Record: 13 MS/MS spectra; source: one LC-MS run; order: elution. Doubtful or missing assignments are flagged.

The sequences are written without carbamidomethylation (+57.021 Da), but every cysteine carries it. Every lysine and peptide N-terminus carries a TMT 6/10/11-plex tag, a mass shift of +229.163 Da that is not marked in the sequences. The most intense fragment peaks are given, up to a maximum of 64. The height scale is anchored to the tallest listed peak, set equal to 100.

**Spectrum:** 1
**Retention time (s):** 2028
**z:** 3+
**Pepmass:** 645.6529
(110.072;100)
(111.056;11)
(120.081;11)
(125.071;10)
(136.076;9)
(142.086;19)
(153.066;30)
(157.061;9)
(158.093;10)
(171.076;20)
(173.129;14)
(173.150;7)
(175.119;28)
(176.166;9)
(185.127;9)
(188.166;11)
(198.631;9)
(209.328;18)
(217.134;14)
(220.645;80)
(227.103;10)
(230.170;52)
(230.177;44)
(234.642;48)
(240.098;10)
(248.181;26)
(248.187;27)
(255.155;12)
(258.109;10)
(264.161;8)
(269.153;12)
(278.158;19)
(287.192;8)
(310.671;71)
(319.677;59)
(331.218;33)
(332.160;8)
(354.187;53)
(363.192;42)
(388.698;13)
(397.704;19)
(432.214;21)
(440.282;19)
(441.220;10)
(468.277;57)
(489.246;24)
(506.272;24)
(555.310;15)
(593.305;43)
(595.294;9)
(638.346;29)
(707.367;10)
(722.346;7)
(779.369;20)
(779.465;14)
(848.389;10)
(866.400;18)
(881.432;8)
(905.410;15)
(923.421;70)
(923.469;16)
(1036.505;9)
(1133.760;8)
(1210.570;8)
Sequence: THST[Dehydrated]SSSLGSGESPFSR (0.60) or THSTS[Dehydrated]SSLGSGESPFSR (0.25)
Assigned peaks, assuming the first: y1 = 175.12, y4 = 506.27, y5 = 593.31, y6 = 722.35, y7 = 779.37, y8 = 866.40, y9 = 923.42, y10 = 1036.51, y12 = 1210.57, b1 = 331.22, b2 = 468.28, b2 2+ = 234.64, b3 = 555.31, b3 2+ = 278.16, b4 = 638.35, b4 2+ = 319.68, b5 2+ = 363.19, y1-NH3 = 158.09, y4-NH3 = 489.25, y8-H2O = 848.39, y9-H2O = 905.41, b3-H2O 2+ = 269.15, b4-H2O 2+ = 310.67, b5-H2O = 707.37, b5-H2O 2+ = 354.19, b6-H2O 2+ = 397.70, b7-H2O = 881.43, b7-H2O 2+ = 441.22, a2 = 440.28, internal-ST[Dehydrated]-H2O = 153.07, internal-ST[Dehydrated] = 171.08, internal-ST[Dehydrated]S-H2O = 240.10, internal-ST[Dehydrated]S = 258.11, internal-SPF = 332.16, Imm-H = 110.07, Imm-F = 120.08, tag ion = 230.17

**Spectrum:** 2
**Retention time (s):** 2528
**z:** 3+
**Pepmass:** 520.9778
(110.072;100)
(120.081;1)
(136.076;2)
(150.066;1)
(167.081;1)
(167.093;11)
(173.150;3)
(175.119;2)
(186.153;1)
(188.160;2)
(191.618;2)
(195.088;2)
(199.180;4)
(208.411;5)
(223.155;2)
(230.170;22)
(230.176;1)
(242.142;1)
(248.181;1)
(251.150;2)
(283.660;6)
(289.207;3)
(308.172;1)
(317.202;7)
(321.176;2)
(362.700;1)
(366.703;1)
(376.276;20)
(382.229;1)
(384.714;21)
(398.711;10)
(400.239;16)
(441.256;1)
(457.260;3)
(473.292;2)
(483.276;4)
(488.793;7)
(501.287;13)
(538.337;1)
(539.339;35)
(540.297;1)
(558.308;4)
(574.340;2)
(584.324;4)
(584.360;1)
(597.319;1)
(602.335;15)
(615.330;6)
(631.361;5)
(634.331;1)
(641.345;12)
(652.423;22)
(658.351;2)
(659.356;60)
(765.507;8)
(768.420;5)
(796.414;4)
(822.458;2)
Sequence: ST[Dehydrated]TTGHLIYK (0.75) or S[Dehydrated]TTTGHLIYK (0.10)
Assigned peaks, assuming the first: y1 = 376.28, y2 = 539.34, y3 = 652.42, y4 = 765.51, b1 = 317.20, b2 = 400.24, b3 = 501.29, b4 = 602.34, b5 = 659.36, b6 = 796.41, b6 2+ = 398.71, b2-H2O = 382.23, b3-H2O = 483.28, b4-H2O = 584.32, b5-H2O = 641.35, a1 = 289.21, a3 = 473.29, a4 = 574.34, a5 = 631.36, a6 = 768.42, internal-GH-CO = 167.09, internal-GH = 195.09, internal-HL-CO = 223.16, internal-HL = 251.15, internal-GHL = 308.17, Imm-H = 110.07, Imm-Y = 136.08, tag ion = 230.17

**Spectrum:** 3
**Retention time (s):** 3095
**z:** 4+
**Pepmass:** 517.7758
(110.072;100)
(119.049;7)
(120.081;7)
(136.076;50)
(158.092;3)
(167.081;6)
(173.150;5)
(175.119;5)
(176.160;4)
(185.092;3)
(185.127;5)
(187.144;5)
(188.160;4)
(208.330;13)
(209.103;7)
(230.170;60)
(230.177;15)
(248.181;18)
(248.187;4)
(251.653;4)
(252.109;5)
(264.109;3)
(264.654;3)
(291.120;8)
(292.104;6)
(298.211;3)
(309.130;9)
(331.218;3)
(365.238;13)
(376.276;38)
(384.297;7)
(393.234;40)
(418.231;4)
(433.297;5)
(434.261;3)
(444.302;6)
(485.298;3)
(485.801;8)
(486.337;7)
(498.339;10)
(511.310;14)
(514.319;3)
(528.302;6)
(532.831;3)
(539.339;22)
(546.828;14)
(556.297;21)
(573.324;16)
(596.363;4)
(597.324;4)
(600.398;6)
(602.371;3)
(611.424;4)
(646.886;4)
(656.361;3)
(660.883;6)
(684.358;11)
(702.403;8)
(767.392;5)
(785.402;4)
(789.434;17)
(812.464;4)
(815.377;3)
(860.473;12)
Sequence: YYQTIGNHASYYK via the M+2 peak (0.98)
Assigned peaks: y1 = 376.28, y2 = 539.34, y3 = 702.40, y4 = 789.43, y5 = 860.47, b1 = 393.23, b2 = 556.30, b3 = 684.36, b4 = 785.40, b4-H2O = 767.39, a1 = 365.24, a2 = 528.30, a3 = 656.36, internal-HA = 209.10, internal-NH = 252.11, internal-GNH = 309.13, Imm-H = 110.07, Imm-Y = 136.08, tag ion = 230.17

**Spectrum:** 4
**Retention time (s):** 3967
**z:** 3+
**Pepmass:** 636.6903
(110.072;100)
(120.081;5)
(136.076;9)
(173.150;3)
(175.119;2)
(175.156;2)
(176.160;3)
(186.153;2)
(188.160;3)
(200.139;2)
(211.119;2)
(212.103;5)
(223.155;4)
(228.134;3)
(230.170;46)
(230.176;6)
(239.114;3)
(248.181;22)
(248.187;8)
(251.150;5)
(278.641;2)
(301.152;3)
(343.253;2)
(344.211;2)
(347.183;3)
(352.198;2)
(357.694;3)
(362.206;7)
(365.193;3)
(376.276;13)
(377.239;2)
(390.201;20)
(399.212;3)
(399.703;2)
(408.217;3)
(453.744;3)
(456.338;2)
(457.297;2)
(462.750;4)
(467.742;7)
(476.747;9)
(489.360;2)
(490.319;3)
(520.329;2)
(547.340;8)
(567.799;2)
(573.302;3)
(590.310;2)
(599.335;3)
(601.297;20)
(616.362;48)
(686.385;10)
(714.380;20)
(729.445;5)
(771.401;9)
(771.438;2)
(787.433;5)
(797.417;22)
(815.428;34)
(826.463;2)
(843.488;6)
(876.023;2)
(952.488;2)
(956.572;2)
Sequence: CPNLTHLNLS[Dehydrated]GNK (0.90)
Assigned peaks: y1 = 376.28, y2 = 490.32, y3 = 547.34, y4 = 616.36, y5 = 729.45, y6 = 843.49, y7 = 956.57, b1 = 390.20, b3 = 601.30, b4 = 714.38, b5 = 815.43, b6 = 952.49, b6 2+ = 476.75, b8 2+ = 590.31, y4-NH3 = 599.34, y6-NH3 = 826.46, b5-H2O = 797.42, b6-H2O 2+ = 467.74, a1 = 362.21, a3 = 573.30, a4 = 686.39, a5 = 787.43, internal-NL-CO = 200.14, internal-TH-CO = 211.12, internal-PN = 212.10, internal-HL-CO = 223.16, internal-NL = 228.13, internal-TH = 239.11, internal-HL = 251.15, internal-LTH = 352.20, internal-HLN = 365.19, Imm-H = 110.07, tag ion = 230.17

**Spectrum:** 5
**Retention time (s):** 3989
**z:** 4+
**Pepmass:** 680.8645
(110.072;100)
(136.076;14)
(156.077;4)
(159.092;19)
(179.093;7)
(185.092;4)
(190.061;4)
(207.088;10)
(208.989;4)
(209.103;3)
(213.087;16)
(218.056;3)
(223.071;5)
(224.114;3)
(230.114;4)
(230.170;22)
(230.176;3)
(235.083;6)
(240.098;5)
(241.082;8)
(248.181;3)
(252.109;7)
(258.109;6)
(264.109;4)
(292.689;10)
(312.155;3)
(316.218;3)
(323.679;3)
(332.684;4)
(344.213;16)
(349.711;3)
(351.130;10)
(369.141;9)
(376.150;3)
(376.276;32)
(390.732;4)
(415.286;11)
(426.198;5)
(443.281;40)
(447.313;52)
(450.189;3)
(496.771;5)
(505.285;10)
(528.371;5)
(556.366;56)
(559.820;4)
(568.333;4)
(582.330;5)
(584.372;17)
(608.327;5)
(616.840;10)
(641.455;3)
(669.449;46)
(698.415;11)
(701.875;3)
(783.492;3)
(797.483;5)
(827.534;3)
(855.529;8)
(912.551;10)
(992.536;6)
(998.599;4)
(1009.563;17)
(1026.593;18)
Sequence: NVIIWGNHS[Dehydrated]STQYPDVNHAK (0.75) or NVIIWGNHSS[Dehydrated]TQYPDVNHAK (0.10)
Assigned peaks, assuming the first: y1 = 376.28, y2 = 447.31, y3 = 584.37, y3 2+ = 292.69, y4 = 698.42, y4 2+ = 349.71, y5 = 797.48, y7 = 1009.56, y7 2+ = 505.29, b1 = 344.21, b2 = 443.28, b3 = 556.37, b4 = 669.45, b5 = 855.53, b6 = 912.55, b7 = 1026.59, b8 2+ = 582.33, b9 2+ = 616.84, y5-NH3 2+ = 390.73, y7-NH3 = 992.54, y7-NH3 2+ = 496.77, b9-NH3 2+ = 608.33, b11-H2O 2+ = 701.88, a1 = 316.22, a2 = 415.29, a3 = 528.37, a4 = 641.46, a5 = 827.53, a7 = 998.60, internal-HS[Dehydrated]-CO = 179.09, internal-PD-CO = 185.09, internal-HS[Dehydrated] = 207.09, internal-HA = 209.10, internal-PD = 213.09, internal-NH-CO = 224.11, internal-TQ = 230.11, internal-S[Dehydrated]ST-H2O = 240.10, internal-NH = 252.11, internal-S[Dehydrated]ST = 258.11, internal-PDV = 312.16, internal-YPD = 376.15, internal-PDVN = 426.20, Imm-H = 110.07, Imm-Y = 136.08, Imm-W = 159.09, tag ion = 230.17

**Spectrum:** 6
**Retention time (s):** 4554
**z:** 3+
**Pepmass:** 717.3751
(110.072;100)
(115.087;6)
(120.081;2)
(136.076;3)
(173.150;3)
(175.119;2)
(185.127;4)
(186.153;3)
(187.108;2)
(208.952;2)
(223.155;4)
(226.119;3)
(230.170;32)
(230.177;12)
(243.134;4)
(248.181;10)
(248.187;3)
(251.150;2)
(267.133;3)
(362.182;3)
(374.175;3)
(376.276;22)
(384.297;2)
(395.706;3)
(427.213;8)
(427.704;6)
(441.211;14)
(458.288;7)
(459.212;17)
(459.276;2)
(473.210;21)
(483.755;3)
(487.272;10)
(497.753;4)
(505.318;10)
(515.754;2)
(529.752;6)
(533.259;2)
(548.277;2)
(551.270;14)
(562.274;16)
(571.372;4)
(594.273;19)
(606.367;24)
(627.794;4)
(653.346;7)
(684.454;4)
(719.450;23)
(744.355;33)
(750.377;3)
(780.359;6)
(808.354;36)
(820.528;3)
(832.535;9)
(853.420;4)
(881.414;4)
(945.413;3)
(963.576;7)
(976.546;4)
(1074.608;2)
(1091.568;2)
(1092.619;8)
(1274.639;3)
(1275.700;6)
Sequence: M[Oxidation]SSPCHIEMILTEK (0.99)
Assigned peaks: y1 = 376.28, y2 = 505.32, y3 = 606.37, y4 = 719.45, y5 = 832.54, y6 = 963.58, y7 = 1092.62, b3 = 551.27, b5 = 808.35, b6 = 945.41, b6 2+ = 473.21, b7 2+ = 529.75, b8 2+ = 594.27, y7-H2O = 1074.61, b3-CH4SO = 487.27, b3-H2O = 533.26, b5-CH4SO = 744.36, b6-CH4SO = 881.41, a5 = 780.36, internal-HI-CO = 223.16, internal-IE = 243.13, internal-HI = 251.15, internal-IEM = 374.18, Imm-H = 110.07, tag ion = 230.17

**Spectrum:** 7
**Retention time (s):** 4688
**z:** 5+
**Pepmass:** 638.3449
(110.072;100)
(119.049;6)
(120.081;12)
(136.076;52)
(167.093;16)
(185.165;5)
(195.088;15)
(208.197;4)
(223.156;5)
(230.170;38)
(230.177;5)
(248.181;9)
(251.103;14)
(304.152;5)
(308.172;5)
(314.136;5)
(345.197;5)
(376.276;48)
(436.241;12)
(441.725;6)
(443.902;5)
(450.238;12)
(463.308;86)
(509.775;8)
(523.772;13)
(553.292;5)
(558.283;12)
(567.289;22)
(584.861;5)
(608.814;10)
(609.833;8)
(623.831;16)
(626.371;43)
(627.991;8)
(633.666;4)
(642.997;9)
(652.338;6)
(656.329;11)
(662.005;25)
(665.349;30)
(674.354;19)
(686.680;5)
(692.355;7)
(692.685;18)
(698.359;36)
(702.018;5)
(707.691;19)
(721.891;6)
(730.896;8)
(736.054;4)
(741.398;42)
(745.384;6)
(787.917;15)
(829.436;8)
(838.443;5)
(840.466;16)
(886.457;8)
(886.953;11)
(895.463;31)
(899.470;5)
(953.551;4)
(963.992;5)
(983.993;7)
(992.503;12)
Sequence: DRFNHFSLTLNTNHGHILVDYSK via the M+1 peak (0.99)
Assigned peaks: y1 = 376.28, y2 = 463.31, y3 = 626.37, y4 = 741.40, y5 = 840.47, y6 = 953.55, b1 = 345.20, b5 = 899.47, b5 2+ = 450.24, b6 2+ = 523.77, b7 2+ = 567.29, b8 2+ = 623.83, b9 2+ = 674.35, b10 2+ = 730.90, b11 2+ = 787.92, b12 2+ = 838.44, b13 2+ = 895.46, b14 2+ = 963.99, b14 3+ = 643.00, b15 2+ = 992.50, b15 3+ = 662.01, b16 3+ = 707.69, b17 3+ = 745.38, b5-NH3 2+ = 441.73, b7-H2O 2+ = 558.28, b9-H2O 2+ = 665.35, b10-H2O 2+ = 721.89, b12-H2O 2+ = 829.44, b13-H2O 2+ = 886.46, b13-NH3 2+ = 886.95, b15-NH3 2+ = 983.99, internal-HG-CO = 167.09, internal-HG = 195.09, internal-YS = 251.10, internal-GHI = 308.17, Imm-H = 110.07, Imm-F = 120.08, Imm-Y = 136.08, tag ion = 230.17

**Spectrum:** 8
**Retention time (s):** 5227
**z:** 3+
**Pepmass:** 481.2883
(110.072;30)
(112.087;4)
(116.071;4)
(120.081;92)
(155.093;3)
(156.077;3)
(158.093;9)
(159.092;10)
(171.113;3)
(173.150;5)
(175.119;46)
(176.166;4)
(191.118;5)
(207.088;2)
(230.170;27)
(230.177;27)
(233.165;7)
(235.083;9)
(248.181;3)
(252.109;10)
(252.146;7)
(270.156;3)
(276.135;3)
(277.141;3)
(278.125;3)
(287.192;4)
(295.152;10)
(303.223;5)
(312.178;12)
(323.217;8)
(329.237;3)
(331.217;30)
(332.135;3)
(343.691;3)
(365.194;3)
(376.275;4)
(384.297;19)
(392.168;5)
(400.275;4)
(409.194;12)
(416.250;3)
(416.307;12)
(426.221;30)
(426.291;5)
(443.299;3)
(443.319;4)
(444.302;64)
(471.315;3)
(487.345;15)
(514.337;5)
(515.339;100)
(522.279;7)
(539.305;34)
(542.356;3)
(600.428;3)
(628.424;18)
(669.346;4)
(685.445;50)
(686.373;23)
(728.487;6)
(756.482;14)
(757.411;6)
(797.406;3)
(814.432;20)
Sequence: TLALGAFLNHR (0.99)
Assigned peaks: y1 = 175.12, y2 = 312.18, y3 = 426.22, y4 = 539.31, y4 2+ = 270.16, y5 = 686.37, y5 2+ = 343.69, y6 = 757.41, y7 = 814.43, b1 = 331.22, b2 = 444.30, b3 = 515.34, b4 = 628.42, b5 = 685.45, b6 = 756.48, y1-NH3 = 158.09, y2-NH3 = 295.15, y3-NH3 = 409.19, y4-NH3 = 522.28, y5-NH3 = 669.35, y7-NH3 = 797.41, b2-H2O = 426.29, a1 = 303.22, a2 = 416.31, a3 = 487.35, a4 = 600.43, a6 = 728.49, internal-LG = 171.11, internal-NH = 252.11, internal-GAF = 276.14, internal-LNH = 365.19, Imm-H = 110.07, Imm-R-NH3 = 112.09, Imm-F = 120.08, tag ion = 230.17

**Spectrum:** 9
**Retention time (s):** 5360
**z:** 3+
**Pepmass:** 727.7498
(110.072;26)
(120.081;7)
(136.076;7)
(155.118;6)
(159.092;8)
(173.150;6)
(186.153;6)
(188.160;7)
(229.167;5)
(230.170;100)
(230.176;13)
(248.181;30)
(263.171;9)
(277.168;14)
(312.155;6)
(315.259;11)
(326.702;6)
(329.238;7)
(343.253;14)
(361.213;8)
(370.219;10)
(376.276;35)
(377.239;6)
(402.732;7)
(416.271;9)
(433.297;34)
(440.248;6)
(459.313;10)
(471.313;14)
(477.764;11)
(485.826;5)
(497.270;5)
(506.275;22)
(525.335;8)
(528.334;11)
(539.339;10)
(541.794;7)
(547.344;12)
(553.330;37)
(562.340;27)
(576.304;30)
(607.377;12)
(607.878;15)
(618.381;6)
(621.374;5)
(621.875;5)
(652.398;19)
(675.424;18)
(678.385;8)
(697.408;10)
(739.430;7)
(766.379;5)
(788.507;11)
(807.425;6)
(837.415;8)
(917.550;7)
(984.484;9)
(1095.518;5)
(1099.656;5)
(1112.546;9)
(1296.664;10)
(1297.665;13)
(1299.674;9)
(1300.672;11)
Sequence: VSHVSTGGGAS[Dehydrated]LELLEGK (0.90)
Assigned peaks: y1 = 376.28, y2 = 433.30, y3 = 562.34, y4 = 675.42, y5 = 788.51, y6 = 917.55, y8 = 1099.66, b1 = 329.24, b2 = 416.27, b3 = 553.33, b3 2+ = 277.17, b4 = 652.40, b4 2+ = 326.70, b5 = 739.43, b5 2+ = 370.22, b8 2+ = 477.76, b9 2+ = 506.28, b10 2+ = 541.79, b11 2+ = 576.30, b5-H2O 2+ = 361.21, b7-H2O 2+ = 440.25, b9-H2O 2+ = 497.27, a3 = 525.34, internal-S[Dehydrated]LE = 312.16, Imm-H = 110.07, tag ion = 230.17

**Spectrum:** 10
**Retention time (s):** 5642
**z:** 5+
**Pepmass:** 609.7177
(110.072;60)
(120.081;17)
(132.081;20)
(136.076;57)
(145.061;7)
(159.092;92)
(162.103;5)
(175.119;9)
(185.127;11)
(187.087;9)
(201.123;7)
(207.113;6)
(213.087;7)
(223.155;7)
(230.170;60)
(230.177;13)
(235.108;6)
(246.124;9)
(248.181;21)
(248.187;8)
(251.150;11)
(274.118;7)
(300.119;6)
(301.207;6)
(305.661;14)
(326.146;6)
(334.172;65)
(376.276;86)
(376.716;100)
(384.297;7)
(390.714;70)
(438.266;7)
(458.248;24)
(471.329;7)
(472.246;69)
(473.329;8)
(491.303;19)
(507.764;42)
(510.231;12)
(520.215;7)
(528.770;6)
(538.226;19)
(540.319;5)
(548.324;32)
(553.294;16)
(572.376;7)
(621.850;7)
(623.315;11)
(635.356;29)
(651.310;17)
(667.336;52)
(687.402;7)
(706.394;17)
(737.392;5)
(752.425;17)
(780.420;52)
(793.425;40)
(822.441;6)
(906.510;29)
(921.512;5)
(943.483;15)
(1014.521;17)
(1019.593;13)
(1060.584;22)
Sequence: AHDGGIYAISWSPDSTHLLSASGDK via the M+1 peak (0.99)
Assigned peaks: y1 = 376.28, y2 = 491.30, y3 = 548.32, y4 = 635.36, y5 = 706.39, y6 = 793.43, y7 = 906.51, y8 = 1019.59, b1 = 301.21, b2 = 438.27, b3 = 553.29, b4 2+ = 305.66, b5 = 667.34, b5 2+ = 334.17, b6 = 780.42, b6 2+ = 390.71, b7 = 943.48, b7 2+ = 472.25, b8 = 1014.52, b8 2+ = 507.76, a6 = 752.43, internal-SG = 145.06, internal-AI = 185.13, internal-IS = 201.12, internal-YA-CO = 207.11, internal-PD = 213.09, internal-HL-CO = 223.16, internal-YA = 235.11, internal-SW-CO = 246.12, internal-HL = 251.15, internal-SW = 274.12, internal-SPD = 300.12, internal-STH = 326.15, internal-PDSTH = 538.23, internal-PDSTHL = 651.31, Imm-H = 110.07, Imm-Y = 136.08, Imm-W = 159.09, tag ion = 230.17

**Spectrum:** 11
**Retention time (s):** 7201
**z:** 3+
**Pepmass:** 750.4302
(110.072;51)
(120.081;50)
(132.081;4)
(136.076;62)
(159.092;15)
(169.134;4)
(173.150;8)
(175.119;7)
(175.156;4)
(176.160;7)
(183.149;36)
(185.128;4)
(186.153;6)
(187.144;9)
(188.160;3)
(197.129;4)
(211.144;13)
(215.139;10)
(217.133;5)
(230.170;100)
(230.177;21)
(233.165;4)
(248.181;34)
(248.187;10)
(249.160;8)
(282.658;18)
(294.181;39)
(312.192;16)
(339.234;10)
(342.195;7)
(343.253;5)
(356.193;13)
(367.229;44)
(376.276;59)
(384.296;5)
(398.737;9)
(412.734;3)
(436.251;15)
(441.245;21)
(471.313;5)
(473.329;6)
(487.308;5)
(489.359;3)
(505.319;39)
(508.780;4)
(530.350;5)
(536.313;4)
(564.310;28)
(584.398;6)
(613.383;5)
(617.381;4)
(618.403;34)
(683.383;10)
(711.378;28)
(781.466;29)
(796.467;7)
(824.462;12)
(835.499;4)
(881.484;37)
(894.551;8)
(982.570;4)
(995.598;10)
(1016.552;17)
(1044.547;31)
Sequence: HS[Dehydrated]QFIGYPITLYLEK (0.55) or HS[Dehydrated]QFLGYPITLYLEK (0.35)
Assigned peaks, assuming the first: y1 = 376.28, y2 = 505.32, y3 = 618.40, y4 = 781.47, y5 = 894.55, y6 = 995.60, b1 = 367.23, b2 = 436.25, b3 = 564.31, b3 2+ = 282.66, b4 = 711.38, b4 2+ = 356.19, b5 = 824.46, b5 2+ = 412.73, b6 = 881.48, b6 2+ = 441.25, b7 = 1044.55, y2-H2O = 487.31, a1 = 339.23, a3 = 536.31, a4 = 683.38, a5 = 796.47, a7 = 1016.55, internal-PI-CO = 183.15, internal-IT-CO = 187.14, internal-IT-H2O = 197.13, internal-PI = 211.14, internal-IT = 215.14, internal-PIT-H2O = 294.18, internal-PIT = 312.19, Imm-H = 110.07, Imm-F = 120.08, Imm-Y = 136.08, tag ion = 230.17

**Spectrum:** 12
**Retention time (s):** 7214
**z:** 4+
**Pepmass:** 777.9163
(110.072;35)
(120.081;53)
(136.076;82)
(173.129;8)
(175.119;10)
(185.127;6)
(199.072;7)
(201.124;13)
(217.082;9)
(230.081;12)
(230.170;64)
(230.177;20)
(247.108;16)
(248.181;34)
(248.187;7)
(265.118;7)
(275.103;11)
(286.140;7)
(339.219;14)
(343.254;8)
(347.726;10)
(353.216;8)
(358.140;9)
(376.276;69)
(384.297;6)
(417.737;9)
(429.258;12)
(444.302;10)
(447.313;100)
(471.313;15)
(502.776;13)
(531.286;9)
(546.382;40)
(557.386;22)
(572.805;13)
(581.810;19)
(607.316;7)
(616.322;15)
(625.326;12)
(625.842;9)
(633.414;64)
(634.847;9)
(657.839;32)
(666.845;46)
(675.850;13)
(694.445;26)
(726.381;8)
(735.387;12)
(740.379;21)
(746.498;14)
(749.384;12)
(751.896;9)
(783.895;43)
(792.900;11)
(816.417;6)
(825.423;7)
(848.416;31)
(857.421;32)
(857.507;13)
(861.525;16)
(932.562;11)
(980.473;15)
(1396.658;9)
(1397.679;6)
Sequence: TILHYM[Oxidation]GTSTFSEYTVVADISVAK via the M+1 peak (0.99)
Assigned peaks: y1 = 376.28, y2 = 447.31, y3 = 546.38, y4 = 633.41, y5 = 746.50, y6 = 861.53, y7 = 932.56, b2 = 444.30, b3 = 557.39, b4 = 694.45, b4 2+ = 347.73, b5 = 857.51, b5 2+ = 429.26, b6 2+ = 502.78, b7 2+ = 531.29, b8 2+ = 581.81, b9 2+ = 625.33, b10 2+ = 675.85, b11 2+ = 749.38, b12 2+ = 792.90, b13 2+ = 857.42, b8-H2O 2+ = 572.81, b9-H2O 2+ = 616.32, b10-H2O 2+ = 666.85, b11-H2O 2+ = 740.38, b12-H2O 2+ = 783.90, b13-H2O 2+ = 848.42, b15-H2O 2+ = 980.47, internal-TV-CO = 173.13, internal-SE-H2O = 199.07, internal-TV = 201.12, internal-SE = 217.08, internal-YT-H2O = 247.11, internal-YT = 265.12, internal-VAD = 286.14, Imm-H = 110.07, Imm-F = 120.08, Imm-Y = 136.08, tag ion = 230.17

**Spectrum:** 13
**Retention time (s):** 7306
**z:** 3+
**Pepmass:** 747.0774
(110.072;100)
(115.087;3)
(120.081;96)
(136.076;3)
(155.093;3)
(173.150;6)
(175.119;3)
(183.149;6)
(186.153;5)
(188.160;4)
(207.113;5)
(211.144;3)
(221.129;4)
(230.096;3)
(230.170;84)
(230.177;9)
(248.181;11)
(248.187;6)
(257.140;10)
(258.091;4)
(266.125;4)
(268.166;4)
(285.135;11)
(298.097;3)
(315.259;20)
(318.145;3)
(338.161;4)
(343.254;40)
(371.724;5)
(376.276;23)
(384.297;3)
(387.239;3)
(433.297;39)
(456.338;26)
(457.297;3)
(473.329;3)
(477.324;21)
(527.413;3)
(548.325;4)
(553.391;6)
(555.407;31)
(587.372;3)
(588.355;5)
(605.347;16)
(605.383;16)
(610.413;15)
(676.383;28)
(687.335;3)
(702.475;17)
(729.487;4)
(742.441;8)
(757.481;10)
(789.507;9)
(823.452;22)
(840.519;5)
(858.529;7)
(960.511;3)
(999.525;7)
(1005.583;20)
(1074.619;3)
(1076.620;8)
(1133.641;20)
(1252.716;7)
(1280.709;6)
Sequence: LPLGFTFSFPCHQTK via the M+1 peak (0.98)
Assigned peaks: y1 = 376.28, y2 = 477.32, y3 = 605.38, y4 = 742.44, y4 2+ = 371.72, y6 = 999.53, b1 = 343.25, b3 = 553.39, b4 = 610.41, b5 = 757.48, b6 = 858.53, y3-H2O = 587.37, y3-NH3 = 588.36, b6-H2O = 840.52, b8-H2O = 1074.62, a1 = 315.26, a5 = 729.49, internal-PL-CO = 183.15, internal-PL = 211.14, internal-PC-CO = 230.10, internal-PC = 258.09, internal-HQ = 266.13, internal-PLG = 268.17, internal-CH = 298.10, Imm-H = 110.07, Imm-F = 120.08, tag ion = 230.17

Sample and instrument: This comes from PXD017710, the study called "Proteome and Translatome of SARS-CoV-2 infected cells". Source species: Homo sapiens. Recorded for this sample: run type: fraction series; material: cells; fraction: 8. Digestion protease: trypsin. For these measurements the instrument was Q Exactive HF and fragmentation was done by HCD.